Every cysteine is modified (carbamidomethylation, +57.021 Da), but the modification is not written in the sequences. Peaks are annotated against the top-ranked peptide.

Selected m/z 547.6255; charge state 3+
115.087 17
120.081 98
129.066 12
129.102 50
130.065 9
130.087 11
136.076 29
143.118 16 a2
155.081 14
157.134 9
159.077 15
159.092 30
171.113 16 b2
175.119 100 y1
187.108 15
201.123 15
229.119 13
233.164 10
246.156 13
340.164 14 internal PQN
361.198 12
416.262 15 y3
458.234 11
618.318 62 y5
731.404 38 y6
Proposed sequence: VATGEPQNLISDLQR - 0.85
PTMs: none; Mass error: +1.0 ppm; Backbone bonds with an ion: 5 of 14; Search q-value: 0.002; Precursor neutral mass: 1639.855 Da; Stretches of unproven order: V1-A2, T3-L9, S11-D12, L13-Q14

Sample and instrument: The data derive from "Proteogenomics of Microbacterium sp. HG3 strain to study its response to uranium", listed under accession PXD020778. Sampled organism(s): Microbacterium sp. Sample details: strain: HG3. Enzymatic digestion was performed using trypsin. Which instrument? Q Exactive HF.